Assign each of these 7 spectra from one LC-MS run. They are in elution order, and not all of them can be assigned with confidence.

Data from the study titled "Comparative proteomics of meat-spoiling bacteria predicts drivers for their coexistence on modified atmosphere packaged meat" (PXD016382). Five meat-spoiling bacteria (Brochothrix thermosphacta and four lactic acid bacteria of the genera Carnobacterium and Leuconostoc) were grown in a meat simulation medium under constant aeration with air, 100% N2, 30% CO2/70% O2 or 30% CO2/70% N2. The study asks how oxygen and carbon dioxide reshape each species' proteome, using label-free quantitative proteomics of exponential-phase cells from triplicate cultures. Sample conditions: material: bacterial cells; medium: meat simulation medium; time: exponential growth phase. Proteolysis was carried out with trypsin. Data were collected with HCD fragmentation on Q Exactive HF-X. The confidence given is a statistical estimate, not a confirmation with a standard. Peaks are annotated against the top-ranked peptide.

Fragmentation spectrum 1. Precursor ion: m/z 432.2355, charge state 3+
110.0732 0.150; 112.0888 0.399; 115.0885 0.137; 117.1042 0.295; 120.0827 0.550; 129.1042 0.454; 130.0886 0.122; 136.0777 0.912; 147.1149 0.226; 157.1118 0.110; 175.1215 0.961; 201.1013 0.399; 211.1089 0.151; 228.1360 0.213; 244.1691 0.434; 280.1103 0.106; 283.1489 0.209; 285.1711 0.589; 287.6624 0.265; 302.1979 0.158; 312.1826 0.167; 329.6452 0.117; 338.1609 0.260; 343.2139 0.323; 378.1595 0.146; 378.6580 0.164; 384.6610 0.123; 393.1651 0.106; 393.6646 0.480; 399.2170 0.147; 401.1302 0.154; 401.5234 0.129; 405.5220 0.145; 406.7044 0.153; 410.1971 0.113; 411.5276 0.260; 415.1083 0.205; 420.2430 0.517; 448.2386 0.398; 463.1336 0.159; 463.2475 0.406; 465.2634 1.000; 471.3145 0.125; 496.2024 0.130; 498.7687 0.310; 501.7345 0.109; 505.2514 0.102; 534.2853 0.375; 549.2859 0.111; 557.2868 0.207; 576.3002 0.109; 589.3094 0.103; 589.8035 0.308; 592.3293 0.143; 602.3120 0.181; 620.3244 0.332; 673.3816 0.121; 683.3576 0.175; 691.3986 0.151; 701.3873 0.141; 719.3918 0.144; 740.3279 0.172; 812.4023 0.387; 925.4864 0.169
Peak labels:
* 175.1215 = y1 +R
* 343.2139 = y3 +PA
* 471.3145 = y4 +K
* 683.3576 = y6 +N[Ammonia-loss]D
* 812.4023 = y7 +E
* 406.7044 = y7++
* 925.4864 = y8 +L
* 463.2475 = y8++
* 498.7687 = y9++ +A
* 534.2853 = y10++ +A
* 228.1360 = b2 +VQ
* 157.1118 = y1-H2O
* 589.3094 = y11-H2O++
* 589.8035 = y11-NH3++
* 211.1089 = b2-NH3
* 112.0888 = imm. R-NH3
Proposed peptide: VQAALEN[Ammonia-loss]DKPAR [more likely than not, 75%] / something else [less likely, 25%]

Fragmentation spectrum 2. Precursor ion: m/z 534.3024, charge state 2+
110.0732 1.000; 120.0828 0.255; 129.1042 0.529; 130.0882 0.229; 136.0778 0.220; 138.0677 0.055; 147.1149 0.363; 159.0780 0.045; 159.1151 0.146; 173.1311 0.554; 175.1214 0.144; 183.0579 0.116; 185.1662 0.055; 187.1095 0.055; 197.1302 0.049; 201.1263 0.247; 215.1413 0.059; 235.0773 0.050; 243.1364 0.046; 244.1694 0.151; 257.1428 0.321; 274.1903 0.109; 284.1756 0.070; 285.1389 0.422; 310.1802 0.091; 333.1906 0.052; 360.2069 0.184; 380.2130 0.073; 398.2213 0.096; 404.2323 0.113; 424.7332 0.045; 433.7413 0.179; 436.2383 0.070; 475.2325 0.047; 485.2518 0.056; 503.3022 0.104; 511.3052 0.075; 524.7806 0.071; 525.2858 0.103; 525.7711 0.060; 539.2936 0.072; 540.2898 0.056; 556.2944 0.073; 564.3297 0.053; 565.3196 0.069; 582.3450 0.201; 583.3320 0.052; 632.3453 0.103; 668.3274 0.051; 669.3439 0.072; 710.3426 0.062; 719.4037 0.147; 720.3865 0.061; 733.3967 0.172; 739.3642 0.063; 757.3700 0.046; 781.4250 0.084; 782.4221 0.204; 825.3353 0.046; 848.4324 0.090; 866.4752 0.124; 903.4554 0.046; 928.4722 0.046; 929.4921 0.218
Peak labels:
* 147.1149 = y1 +K
* 284.1756 = y2 +H
* 398.2213 = y3 +N
* 511.3052 = y4 +L
* 582.3450 = y5 +A
* 719.4037 = y6 +H
* 360.2069 = y6++
* 866.4752 = y7 +F
* 433.7413 = y7++
* 201.1263 = b2 +SI
* 556.2944 = b5 +FHA
* 129.1042 = y1-H2O
* 130.0882 = y1-NH3
* 565.3196 = y5-NH3
* 903.4554 = b8-NH3
* 173.1311 = a2
* 525.2858 = precursor-NH3++
* 257.1428 = internal-FH-CO
* 285.1389 = internal-FH
* 436.2383 = internal-HALN
* 110.0732 = imm. H
* 120.0828 = imm. F
Proposed peptide: SIFHALNHK isolated at M+1 [almost certain, 99%]
Formula: C49H75N15O12
Bonds covered: 7 of 8
Taxon: Brochothrix thermosphacta

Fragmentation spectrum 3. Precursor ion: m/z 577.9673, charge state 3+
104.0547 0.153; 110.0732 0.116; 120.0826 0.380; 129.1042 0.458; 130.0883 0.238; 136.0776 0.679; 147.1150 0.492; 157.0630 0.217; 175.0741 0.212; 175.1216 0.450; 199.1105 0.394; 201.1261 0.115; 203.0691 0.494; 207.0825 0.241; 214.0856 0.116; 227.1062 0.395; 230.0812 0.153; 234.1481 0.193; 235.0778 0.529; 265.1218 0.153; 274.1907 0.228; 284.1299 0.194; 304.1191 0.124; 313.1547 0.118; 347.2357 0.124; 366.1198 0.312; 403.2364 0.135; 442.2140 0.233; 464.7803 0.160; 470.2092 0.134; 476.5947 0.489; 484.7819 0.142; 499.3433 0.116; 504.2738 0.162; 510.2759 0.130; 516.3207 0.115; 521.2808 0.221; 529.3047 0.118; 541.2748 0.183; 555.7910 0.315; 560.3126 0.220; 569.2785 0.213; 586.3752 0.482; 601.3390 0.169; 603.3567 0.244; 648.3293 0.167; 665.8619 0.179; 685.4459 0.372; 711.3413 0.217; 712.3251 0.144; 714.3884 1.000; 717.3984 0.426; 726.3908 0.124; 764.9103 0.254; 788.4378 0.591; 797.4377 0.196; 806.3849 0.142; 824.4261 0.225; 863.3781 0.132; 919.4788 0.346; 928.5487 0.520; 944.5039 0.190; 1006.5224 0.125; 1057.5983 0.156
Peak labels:
* 147.1150 = y1 +K
* 234.1481 = y2 +S
* 347.2357 = y3 +L
* 601.3390 = y10++
* 665.8619 = y11++ +E
* 714.3884 = y12++ +P
* 476.5947 = y12+++
* 764.9103 = y13++ +T
* 510.2759 = y13+++
* 203.0691 = b2 +SD
* 304.1191 = b3 +T
* 129.1042 = y1-H2O
* 130.0883 = y1-NH3
* 175.0741 = a2
Proposed peptide: SDTPEQRVEEVNLSK isolated at M+1 [almost certain, 99%]
Formula: C71H119N21O29
Bonds covered: 7 of 14
Taxon: Brochothrix thermosphacta

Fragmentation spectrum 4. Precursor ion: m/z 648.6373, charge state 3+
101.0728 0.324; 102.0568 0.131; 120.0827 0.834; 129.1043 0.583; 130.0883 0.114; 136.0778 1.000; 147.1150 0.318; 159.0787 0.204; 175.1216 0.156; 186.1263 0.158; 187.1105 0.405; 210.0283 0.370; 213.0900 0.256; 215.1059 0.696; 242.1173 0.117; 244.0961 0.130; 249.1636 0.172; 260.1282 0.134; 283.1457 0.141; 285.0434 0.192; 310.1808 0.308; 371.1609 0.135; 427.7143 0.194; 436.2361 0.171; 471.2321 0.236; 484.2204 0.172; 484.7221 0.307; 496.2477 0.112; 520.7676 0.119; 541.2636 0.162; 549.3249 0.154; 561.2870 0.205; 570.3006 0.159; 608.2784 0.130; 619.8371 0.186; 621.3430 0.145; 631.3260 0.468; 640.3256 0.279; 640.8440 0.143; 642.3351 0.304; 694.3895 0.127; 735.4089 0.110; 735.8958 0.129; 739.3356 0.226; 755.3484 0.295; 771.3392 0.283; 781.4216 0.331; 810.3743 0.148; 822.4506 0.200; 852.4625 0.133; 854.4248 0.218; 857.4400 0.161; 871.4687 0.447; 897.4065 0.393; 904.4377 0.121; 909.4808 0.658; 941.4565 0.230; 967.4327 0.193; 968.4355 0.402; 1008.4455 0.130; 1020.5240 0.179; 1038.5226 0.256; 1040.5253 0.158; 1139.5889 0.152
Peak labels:
* 147.1150 = y1 +K
* 310.1808 = y2 +Y
* 496.2477 = y4 +AD
* 739.3356 = y6 +NE
* 810.3743 = y7 +A
* 897.4065 = y8 +S
* 186.1263 = b2 +GK
* 608.2784 = b6
* 771.3392 = b7 +Y
* 129.1043 = y1-H2O
* 130.0883 = y1-NH3
* 1008.4455 = y9-NH3
* 101.0728 = imm. Q
* 102.0568 = imm. E
* 120.0827 = imm. F
* 136.0778 = imm. Y
Proposed peptide: GKSGYDYFQSANEADYK isolated at M+1 [highly likely, 90%]
Formula: C86H119N21O31
Bonds covered: 9 of 16
Taxon: Brochothrix thermosphacta

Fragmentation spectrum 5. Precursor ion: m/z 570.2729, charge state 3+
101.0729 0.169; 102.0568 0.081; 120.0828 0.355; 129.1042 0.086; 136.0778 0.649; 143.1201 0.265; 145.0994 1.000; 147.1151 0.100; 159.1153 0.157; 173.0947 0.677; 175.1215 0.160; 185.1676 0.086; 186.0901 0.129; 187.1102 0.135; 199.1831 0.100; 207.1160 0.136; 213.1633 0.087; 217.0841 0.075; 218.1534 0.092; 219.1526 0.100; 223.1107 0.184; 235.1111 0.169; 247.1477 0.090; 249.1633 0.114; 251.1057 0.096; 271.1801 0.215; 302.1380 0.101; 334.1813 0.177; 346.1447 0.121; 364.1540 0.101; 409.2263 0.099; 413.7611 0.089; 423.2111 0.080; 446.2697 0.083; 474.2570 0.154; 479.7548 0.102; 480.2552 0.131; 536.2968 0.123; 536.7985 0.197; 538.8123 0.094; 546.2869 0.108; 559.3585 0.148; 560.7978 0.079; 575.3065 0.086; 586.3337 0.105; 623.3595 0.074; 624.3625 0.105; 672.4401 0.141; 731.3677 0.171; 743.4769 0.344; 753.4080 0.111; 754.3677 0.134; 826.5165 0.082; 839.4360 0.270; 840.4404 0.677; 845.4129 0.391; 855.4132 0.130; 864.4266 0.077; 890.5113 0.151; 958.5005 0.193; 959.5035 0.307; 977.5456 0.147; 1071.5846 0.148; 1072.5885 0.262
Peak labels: none
Proposed peptide: no confident match

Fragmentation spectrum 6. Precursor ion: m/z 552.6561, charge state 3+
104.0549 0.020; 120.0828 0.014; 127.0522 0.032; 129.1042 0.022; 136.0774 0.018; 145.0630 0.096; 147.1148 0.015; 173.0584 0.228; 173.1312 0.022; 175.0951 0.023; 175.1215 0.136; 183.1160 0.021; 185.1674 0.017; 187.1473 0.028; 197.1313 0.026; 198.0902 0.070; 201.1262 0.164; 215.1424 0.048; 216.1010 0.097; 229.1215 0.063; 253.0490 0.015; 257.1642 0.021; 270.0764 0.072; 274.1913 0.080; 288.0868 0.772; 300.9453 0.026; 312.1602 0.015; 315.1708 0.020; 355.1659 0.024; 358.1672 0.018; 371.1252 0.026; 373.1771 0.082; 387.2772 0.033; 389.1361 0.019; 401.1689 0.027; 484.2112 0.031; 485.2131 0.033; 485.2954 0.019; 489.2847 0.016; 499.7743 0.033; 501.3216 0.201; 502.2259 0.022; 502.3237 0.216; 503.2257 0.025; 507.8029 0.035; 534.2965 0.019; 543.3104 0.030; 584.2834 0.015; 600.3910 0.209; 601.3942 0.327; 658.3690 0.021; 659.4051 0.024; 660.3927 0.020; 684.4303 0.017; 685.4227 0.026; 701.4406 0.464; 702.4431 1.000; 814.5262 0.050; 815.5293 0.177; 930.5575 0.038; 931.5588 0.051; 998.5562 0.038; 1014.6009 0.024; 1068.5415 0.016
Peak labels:
* 147.1148 = y1 +K
* 1014.6009 = y9
* 507.8029 = y9++
* 229.1215 = b2 +VE
* 358.1672 = b3 +E
* 129.1042 = y1-H2O
* 201.1262 = a2
Proposed peptide: VEEVIAPVVSKVEEK isolated at M+1 [less likely, 30%] / something else [more likely than not, 70%]

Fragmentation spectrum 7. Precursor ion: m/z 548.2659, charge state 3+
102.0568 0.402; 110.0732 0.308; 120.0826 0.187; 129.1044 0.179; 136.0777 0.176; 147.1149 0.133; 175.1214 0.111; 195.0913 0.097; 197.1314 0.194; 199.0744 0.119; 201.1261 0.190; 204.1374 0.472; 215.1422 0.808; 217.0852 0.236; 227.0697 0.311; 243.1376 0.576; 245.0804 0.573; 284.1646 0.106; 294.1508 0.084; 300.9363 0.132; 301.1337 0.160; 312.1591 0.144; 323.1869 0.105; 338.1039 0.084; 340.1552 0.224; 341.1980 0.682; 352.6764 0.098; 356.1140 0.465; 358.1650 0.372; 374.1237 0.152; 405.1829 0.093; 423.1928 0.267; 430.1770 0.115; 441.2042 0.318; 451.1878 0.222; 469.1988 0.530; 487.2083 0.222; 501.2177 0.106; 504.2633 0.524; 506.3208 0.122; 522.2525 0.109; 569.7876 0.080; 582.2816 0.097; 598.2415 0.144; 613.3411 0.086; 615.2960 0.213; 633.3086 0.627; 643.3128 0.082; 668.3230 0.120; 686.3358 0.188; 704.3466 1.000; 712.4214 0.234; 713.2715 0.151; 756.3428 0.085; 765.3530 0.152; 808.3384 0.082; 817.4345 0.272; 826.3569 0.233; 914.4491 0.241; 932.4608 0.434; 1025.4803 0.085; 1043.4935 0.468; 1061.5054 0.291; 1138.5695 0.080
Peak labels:
* 147.1149 = y1 +K
* 204.1374 = y2 +G
* 341.1980 = y3 +H
* 504.2633 = y4 +Y
* 633.3086 = y5 +E
* 704.3466 = y6 +A
* 352.6764 = y6++
* 817.4345 = y7 +L
* 932.4608 = y8 +D
* 1043.4935 = y9 +E[Dehydrated]
* 522.2525 = y9++
* 643.3128 = y11++ +EL
* 765.3530 = y13++ +ED
* 243.1376 = b2 +IE
* 358.1650 = b3 +D
* 487.2083 = b4 +E
* 826.3569 = b7 +LE[Dehydrated]D
* 129.1044 = y1-H2O
* 323.1869 = y3-H2O
* 615.2960 = y5-H2O
* 686.3358 = y6-H2O
* 914.4491 = y8-H2O
* 1025.4803 = y9-H2O
* 1138.5695 = y10-H2O
* 569.7876 = y10-H2O++
* 756.3428 = y13-H2O++
* 340.1552 = b3-H2O
* 469.1988 = b4-H2O
* 582.2816 = b5-H2O
* 215.1422 = a2
* 195.0913 = internal-HG
* 199.0744 = internal-E[Dehydrated]D-CO
* 217.0852 = internal-ED-CO
* 227.0697 = internal-E[Dehydrated]D
* 245.0804 = internal-ED
* 301.1337 = internal-YH
* 356.1140 = internal-EDE-H2O
* 374.1237 = internal-EDE
* 430.1770 = internal-EYH
* 501.2177 = internal-AEYH
* 102.0568 = imm. E
* 110.0732 = imm. H
* 136.0777 = imm. Y
Proposed peptide: IEDELE[Dehydrated]DLAEYHGK [about even, 50%] / IEDELED[Dehydrated]LAEYHGK [less likely, 30%] / IEDE[Dehydrated]LEDLAEYHGK [less likely, 5%] / something else [less likely, 15%]
Taxon: Brochothrix thermosphacta